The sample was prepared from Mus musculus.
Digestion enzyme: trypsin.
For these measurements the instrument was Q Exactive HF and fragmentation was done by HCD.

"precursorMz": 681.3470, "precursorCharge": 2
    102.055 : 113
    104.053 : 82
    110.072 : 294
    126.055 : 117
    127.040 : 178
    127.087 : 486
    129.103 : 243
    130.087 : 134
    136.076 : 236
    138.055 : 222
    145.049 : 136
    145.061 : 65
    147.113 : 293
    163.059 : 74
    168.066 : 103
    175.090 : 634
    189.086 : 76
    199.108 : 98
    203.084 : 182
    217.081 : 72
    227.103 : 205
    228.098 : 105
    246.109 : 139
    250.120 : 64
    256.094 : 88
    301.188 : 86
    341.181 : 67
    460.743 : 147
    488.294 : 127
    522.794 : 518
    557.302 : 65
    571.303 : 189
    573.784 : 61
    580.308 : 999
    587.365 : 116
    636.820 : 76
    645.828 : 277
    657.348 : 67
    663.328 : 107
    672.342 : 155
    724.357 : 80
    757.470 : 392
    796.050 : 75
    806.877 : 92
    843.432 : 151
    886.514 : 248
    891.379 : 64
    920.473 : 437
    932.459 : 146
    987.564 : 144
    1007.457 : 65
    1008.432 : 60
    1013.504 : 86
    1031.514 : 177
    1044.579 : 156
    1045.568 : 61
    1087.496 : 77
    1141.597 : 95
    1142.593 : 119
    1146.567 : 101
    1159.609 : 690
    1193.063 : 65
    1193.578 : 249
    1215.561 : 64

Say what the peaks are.
102.055 = imm. E, 104.053 = imm. M, 129.103 = y1-H2O, 130.087 = y1-NH3, 147.113 = y1, 175.090 = a2, 203.084 = b2, 488.294 = y4, 522.794 = y10++, 571.303 = y11-H2O++, 580.308 = y11++, 587.365 = y5, 636.820 = y12-H2O++, 645.828 = y12++, 672.342 = parent-H2O++, 757.470 = y7, 886.514 = y8, 987.564 = y9, 1044.579 = y10, 1141.597 = y11-H2O, 1142.593 = y11-H2O isotope, 1159.609 = y11

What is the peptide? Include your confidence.
1) AMDGTEGLVRGQK (99%)